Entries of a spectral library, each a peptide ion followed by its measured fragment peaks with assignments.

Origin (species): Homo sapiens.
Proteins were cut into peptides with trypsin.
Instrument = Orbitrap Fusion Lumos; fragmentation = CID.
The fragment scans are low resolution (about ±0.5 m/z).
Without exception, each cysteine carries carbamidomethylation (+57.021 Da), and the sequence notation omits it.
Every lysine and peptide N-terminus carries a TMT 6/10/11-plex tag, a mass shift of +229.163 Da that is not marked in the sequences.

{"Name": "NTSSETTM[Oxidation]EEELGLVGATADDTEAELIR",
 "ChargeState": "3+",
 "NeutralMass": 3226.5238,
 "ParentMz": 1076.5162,
 "Mz": [401.4, 530.4, 601.4, 602.3, 678.5, 730.4, 743.1, 748.4, 790.8, 799.7, 819.2, 828.2, 831.5, 832.5, 849.4, 875.8, 884.4, 885.0, 925.2, 934.3, 945.6, 946.5, 950.5, 953.7, 961.5, 962.7, 998.3, 1043.6, 1044.5, 1048.8, 1049.5, 1061.6, 1062.6, 1064.8, 1097.5, 1114.6, 1132.6, 1133.6, 1233.6, 1234.6, 1249.9, 1286.7, 1304.8, 1305.7, 1314.6, 1341.1, 1343.7, 1344.7, 1350.0, 1361.7, 1362.7, 1414.5, 1461.9, 1471.1, 1518.6, 1527.7, 1528.8, 1597.8, 1598.8, 1654.9, 1767.8, 1768.9, 1866.9, 1867.9],
 "int": [10, 9, 12, 4, 6, 9, 12, 8, 6, 16, 9, 83, 6, 5, 5, 7, 25, 38, 9, 57, 5, 6, 5, 5, 6, 29, 25, 5, 5, 22, 6, 25, 14, 5, 5, 4, 26, 11, 18, 11, 10, 7, 10, 11, 8, 5, 16, 14, 17, 28, 27, 19, 8, 27, 5, 100, 4, 11, 8, 5, 9, 7, 17, 23],
 "label": ["y3+", "y4+", "y5+", "", "", "y6+", "", "b5+", "", "", "", "b13++", "y7+", "", "b6+", "", "b14++", "", "b15-H2O++", "b15++", "", "y8+", "b7+", "b16-H2O++", "", "b16++", "b17++", "y9-H2O+", "", "b18++", "", "y9+", "y9+ isotope", "", "b8+", "y10-H2O+", "y10+", "y10+ isotope", "y11+", "y11+ isotope", "b22++", "y12-H2O+", "y12+", "", "", "", "y13-H2O+", "", "b24++", "y13+", "y13+ isotope", "b25++", "b26-H2O++", "b26++", "", "b27++", "", "b12+", "b12+ isotope", "b13+", "b14+", "b14+ isotope", "b15+", "b15+ isotope"]}
Confidence in the match: very strong

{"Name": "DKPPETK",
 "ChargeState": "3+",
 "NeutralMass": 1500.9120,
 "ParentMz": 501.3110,
 "Mz": [173.1, 230.2, 337.7, 345.2, 351.8, 376.3, 378.4, 383.0, 390.3, 400.5, 414.2, 419.2, 437.2, 445.3, 448.7, 452.6, 456.6, 458.5, 459.4, 460.2, 465.3, 468.4, 471.3, 473.3, 474.5, 477.4, 478.3, 481.0, 483.2, 485.8, 486.7, 488.1, 489.5, 490.6, 492.4, 494.1, 495.3, 510.4, 513.4, 541.5, 545.9, 560.4, 563.9, 566.9, 572.9, 574.2, 574.9, 579.5, 585.1, 606.4, 620.8, 632.0, 632.8, 637.0, 663.8, 664.4, 665.4, 667.7, 672.7, 673.7, 674.4, 702.4, 703.4, 800.5],
 "int": [3, 17, 21, 28, 35, 7, 3, 3, 3, 18, 6, 15, 31, 4, 3, 7, 7, 4, 5, 3, 9, 10, 4, 7, 8, 22, 3, 4, 22, 4, 14, 3, 5, 8, 20, 17, 14, 5, 20, 13, 18, 4, 3, 3, 12, 5, 3, 53, 20, 4, 9, 19, 3, 18, 7, 7, 5, 7, 100, 58, 49, 8, 9, 28],
 "label": ["", "", "", "b1+", "b2++", "y1+", "", "", "", "b3++", "", "", "", "", "", "", "", "", "y2-H2O+", "", "", "", "", "", "", "y2+", "y2+ isotope", "", "", "", "", "", "", "", "", "", "", "", "b5++", "", "", "", "b6++", "", "", "", "", "y6++", "", "y3+", "", "", "", "", "", "", "", "", "", "", "a2+", "b2+", "y4+", "y5+"]}
Confidence in the match: very strong

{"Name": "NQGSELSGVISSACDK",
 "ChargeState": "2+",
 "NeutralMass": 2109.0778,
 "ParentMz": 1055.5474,
 "Mz": [376.3, 377.4, 472.3, 529.3, 616.5, 651.4, 717.5, 722.4, 745.5, 746.5, 809.4, 810.5, 858.5, 859.5, 896.5, 897.5, 945.5, 946.6, 977.2, 978.4, 1002.5, 1003.6, 1009.6, 1010.6, 1038.2, 1047.3, 1073.6, 1074.7, 1101.7, 1102.7, 1108.7, 1109.7, 1165.7, 1166.7, 1214.7, 1215.7, 1252.8, 1253.7, 1301.8, 1302.7, 1365.8, 1366.8, 1371.7, 1442.8, 1460.8, 1495.8, 1582.8, 1620.8, 1638.9, 1639.9, 1717.8, 1718.9, 1734.9, 1735.9, 1736.8, 1750.9, 1753.9, 1767.9, 1882.0, 1953.0, 1954.0, 1955.1, 1956.0, 1957.0],
 "int": [49, 8, 11, 7, 9, 15, 10, 12, 39, 26, 18, 14, 30, 24, 54, 33, 18, 18, 12, 8, 15, 18, 38, 44, 20, 29, 10, 7, 38, 39, 7, 7, 27, 30, 26, 51, 28, 41, 10, 17, 18, 39, 10, 8, 12, 9, 11, 8, 8, 23, 10, 8, 20, 100, 11, 8, 10, 8, 12, 27, 26, 9, 21, 17],
 "label": ["y1+", "y1+ isotope", "b2+", "b3+", "b4+", "y3+", "a5+", "y4+", "b5+", "", "y5+", "", "b6+", "", "y6+", "y6+ isotope", "b7+", "", "", "", "b8+", "", "y7+", "", "", "", "", "", "b9+", "", "y8+", "", "y9+", "", "b10+", "", "y10+", "", "b11+", "", "y11+", "", "b12-NH3+", "b13-NH3+", "", "", "", "y14-H2O+", "y14+", "", "b15-NH3+", "b15-NH3+ isotope", "b15+", "", "", "", "", "", "", "", "", "", "", ""]}
Confidence in the match: very strong